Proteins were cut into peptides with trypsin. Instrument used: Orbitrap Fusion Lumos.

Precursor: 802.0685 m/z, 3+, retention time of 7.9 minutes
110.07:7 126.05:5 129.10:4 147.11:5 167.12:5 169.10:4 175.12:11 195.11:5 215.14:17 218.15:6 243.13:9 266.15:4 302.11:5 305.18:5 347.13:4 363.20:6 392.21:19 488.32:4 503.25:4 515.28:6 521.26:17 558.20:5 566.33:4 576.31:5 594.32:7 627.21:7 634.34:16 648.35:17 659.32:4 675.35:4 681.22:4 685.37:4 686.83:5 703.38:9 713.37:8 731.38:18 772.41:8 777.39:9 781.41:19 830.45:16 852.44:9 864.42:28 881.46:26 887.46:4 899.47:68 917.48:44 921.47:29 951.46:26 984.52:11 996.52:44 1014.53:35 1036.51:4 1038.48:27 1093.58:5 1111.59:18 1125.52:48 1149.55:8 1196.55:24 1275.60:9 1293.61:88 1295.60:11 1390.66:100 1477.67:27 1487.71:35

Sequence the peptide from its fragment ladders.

At charge 3+, a precursor m/z of 802.0685 gives a neutral mass of 2403.184 Da.

y series | from C-terminus | start H2O + H+ (19.018):
y1 175.12: +156.10 = R
y? 488.32: +313.20 = a gap, left open
y? 648.35: +160.03 = C(+57.02)
y? 777.39: +129.04 = E
y? 864.42: +87.03 = S
y? 951.46: +87.04 = S
y? 1038.48: +87.02 = S
y? 1125.52: +87.04 = S
y? 1196.55: +71.03 = A
y? 1293.61: +97.06 = P
y? 1390.66: +97.05 = P
y? 1487.71: +97.05 = P
Step from the last y ion to MH+: 916.48 = a gap, left open

b ions read from the N-terminal end; the starting point is a proton (1.007):
b2 243.13: +242.12 = a gap consistent with E + L/I, or K + N
b? 594.32: +351.19 = a gap, left open
b? 731.38: +137.06 = H
b? 830.45: +99.07 = V
b? 917.48: +87.03 = S
b? 1014.53: +97.05 = P
b? 1111.59: +97.06 = P

Result: (242.12 Da)(351.19 Da)HVSPPPASSSSEC[Carbamidomethyl](313.20 Da)R, incomplete where a mass is shown.

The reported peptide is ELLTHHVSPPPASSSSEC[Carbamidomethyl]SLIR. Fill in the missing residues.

EL weighs 242.127, for the gap of 242.12.
LTH weighs 351.191, for the gap of 351.19.
SLI weighs 313.200, for the gap of 313.20.
Peptide mass: 2403.185 Da (calculated).

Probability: 0.99
What each peak is: 1390.66 (y13); 1293.61 (y12); 899.47 (b8-H2O); 1125.52 (y10); 917.48 (b8); 996.52 (b9-H2O); 1014.53 (b9); 1487.71 (y14); 864.42 (y7); 1038.48 (y9); 951.46 (y8); 1196.55 (y11); 1111.59 (b10); 731.38 (b6); 648.35 (y5); 215.14 (a2); 830.45 (b7); 175.12 (y1); 243.13 (b2); 777.39 (y6); 703.38 (a6); 1275.60 (y12-H2O); 713.37 (b6-H2O); 594.32 (b5); 110.07 (imm. H); 363.20 (PPPA internal); 576.31 (b5-H2O); 1093.58 (b10-H2O); 167.12 (PP-CO internal); 195.11 (PP internal); 686.83 (y13-H2O++); 488.32 (y4); 566.33 (a5); 266.15 (PPA internal); 169.10 (PA internal)